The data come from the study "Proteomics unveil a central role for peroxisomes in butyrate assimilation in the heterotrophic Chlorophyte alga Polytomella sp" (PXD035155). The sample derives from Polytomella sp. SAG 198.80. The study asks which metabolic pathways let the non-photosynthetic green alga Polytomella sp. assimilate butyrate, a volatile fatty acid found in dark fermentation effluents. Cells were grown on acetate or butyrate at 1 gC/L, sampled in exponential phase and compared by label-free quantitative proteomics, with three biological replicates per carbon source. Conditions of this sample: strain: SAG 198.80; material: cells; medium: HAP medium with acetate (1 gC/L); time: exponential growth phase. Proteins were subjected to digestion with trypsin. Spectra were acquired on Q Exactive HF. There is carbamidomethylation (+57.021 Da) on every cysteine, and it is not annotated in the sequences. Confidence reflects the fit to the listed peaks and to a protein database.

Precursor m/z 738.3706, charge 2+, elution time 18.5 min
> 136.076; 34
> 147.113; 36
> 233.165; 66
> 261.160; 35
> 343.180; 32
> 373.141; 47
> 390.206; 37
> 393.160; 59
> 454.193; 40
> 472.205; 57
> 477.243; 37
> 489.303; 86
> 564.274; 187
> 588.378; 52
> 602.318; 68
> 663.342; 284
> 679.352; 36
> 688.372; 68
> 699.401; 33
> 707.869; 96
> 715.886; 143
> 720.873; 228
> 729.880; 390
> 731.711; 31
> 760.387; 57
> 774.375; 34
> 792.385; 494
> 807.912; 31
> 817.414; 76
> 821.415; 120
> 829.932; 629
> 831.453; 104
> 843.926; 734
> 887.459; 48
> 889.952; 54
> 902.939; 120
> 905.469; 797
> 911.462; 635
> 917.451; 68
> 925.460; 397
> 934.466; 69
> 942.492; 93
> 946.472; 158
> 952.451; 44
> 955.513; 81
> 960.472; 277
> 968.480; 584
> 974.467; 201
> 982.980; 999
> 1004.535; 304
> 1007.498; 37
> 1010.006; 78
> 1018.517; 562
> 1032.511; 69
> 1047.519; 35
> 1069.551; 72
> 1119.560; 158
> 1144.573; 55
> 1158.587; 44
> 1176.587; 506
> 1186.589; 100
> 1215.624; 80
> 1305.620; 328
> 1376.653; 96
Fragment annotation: 905.469: y_9; 1176.587: y_12; 792.385: y_8; 1305.620: y_13; 1004.535: y_10; 663.342: y_7; 564.274: y_6; 1119.560: y_11; 1376.653: y_14; 472.205: b_5; 887.459: y_9-H2O; 1158.587: y_12-H2O; 454.193: b_5-H2O; 390.206: y_4; 477.243: y_5; 774.375: y_8-H2O
Call: VAEGDVLEVSSGTGR
Estimated probability: 0.99
Elemental formula: C60H102N18O25 | Theoretical neutral mass: 1474.7264 Da | Precursor error: +0.2 ppm | Backbone bonds with an ion: 11 of 14 | Precursor neutral mass: 1474.727 Da | Residues whose order the peaks leave open: G12-R15